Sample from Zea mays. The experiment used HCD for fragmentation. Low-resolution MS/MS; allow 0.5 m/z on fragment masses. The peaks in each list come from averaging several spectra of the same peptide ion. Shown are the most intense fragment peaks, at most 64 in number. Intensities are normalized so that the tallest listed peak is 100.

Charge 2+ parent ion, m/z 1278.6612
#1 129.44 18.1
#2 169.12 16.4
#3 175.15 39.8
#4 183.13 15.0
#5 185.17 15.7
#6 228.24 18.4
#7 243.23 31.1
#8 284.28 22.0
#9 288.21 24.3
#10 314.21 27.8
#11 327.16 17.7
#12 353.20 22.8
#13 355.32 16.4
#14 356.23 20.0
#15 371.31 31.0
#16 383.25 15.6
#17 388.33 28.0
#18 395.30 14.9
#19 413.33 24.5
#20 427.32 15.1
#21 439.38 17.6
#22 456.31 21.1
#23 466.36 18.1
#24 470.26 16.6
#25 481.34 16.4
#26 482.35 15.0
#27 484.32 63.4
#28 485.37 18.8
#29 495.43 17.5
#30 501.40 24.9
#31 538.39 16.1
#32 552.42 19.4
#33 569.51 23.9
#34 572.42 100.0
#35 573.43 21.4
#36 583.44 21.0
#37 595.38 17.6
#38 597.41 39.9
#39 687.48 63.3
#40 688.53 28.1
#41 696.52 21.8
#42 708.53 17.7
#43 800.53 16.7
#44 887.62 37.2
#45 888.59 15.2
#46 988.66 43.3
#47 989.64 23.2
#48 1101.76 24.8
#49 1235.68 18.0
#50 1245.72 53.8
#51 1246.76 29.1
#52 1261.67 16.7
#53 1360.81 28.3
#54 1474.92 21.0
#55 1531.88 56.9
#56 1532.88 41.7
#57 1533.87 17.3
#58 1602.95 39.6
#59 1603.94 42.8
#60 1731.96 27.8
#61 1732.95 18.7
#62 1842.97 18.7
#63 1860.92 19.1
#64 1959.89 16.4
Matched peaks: 175.15 y1 +R | 388.33 y3 +NV | 501.40 y4 +L | 572.42 y5 +A | 687.48 y6 +D | 800.53 y7 +I | 887.62 y8 +S | 988.66 y9 +T | 1101.76 y10 +I | 1245.72 y12 +GS | 1360.81 y13 +D | 1474.92 y14 +N | 1531.88 y15 +G | 1602.95 y16 +A | 1731.96 y17 +E | 1860.92 y18 +Q(+0.98) | 284.28 b3 +GLL | 413.33 b4 +E | 484.32 b5 +A | 597.41 b6 +I | 696.52 b7 +V | 371.31 y3-NH3 | 1842.97 y18-H2O | 395.30 b4-H2O | 466.36 b5-H2O | 456.31 a5 | 569.51 a6 | 485.37 b5 iso1 | 573.43 y5 iso1 | 688.53 y6 iso1 | 888.59 y8 iso1 | 989.64 y9 iso1 | 1246.76 y12 iso1 | 1532.88 y15 iso1 | 1603.94 y16 iso1 | 1732.95 y17 iso1
Proposed peptide: GLLEAIVQ(+0.98)EAGNDGSITSIDALNVR
Conf.: 0.60
Lower-ranked matches: GLLEAIVQEAGN(+0.98)DGSITSIDALNVR (confidence 0.40)
The peaks do not settle the modification site.